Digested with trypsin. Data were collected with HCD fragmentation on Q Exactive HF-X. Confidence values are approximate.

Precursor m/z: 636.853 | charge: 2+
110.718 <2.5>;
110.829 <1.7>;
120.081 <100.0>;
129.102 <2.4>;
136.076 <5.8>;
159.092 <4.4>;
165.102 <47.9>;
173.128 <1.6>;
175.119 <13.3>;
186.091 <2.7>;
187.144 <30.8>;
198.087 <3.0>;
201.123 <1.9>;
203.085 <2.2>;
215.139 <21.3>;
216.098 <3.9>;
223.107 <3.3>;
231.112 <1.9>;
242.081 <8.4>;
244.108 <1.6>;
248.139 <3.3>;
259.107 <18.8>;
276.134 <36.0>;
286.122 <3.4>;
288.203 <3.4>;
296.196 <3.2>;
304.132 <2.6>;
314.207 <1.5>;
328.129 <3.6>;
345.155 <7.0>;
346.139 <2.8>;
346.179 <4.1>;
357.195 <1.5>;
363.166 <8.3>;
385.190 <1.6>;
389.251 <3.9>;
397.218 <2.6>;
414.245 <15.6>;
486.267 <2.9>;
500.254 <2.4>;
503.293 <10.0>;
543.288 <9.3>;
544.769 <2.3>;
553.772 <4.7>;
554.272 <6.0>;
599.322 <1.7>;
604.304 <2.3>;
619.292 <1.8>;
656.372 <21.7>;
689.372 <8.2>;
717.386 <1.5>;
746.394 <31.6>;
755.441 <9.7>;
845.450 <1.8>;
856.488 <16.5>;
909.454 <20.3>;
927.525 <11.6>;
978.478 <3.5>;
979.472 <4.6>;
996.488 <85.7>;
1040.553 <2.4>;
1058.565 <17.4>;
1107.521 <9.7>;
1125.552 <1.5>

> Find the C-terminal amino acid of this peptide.
R = arginine.

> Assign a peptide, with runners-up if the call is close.
- TIMATVLEPAAR (high, 99%)

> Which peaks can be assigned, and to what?
175.119 [y1] | 187.144 [a2] | 215.139 [b2] | 286.122 [int(MAT-18)] | 296.196 [int(TVL-18)] | 304.132 [int(MAT)] | 314.207 [int(TVL)] | 346.179 [b3] | 397.218 [y4-17] | 414.245 [y4] | 500.254 [b5-18] | 543.288 [y5] | 599.322 [b6-18] | 656.372 [y6] | 755.441 [y7] | 856.488 [y8] | 927.525 [y9] | 1040.553 [y10-18] | 1058.565 [y10]
Probably co-isolated: FQSYGWNTLR (2+), giving 276.134 [b2] | 288.203 [y2] | 363.166 [b3] | 389.251 [y3] | 503.293 [y4] | 689.372 [y5] | 746.394 [y6] | 909.454 [y7] | 996.488 [y8]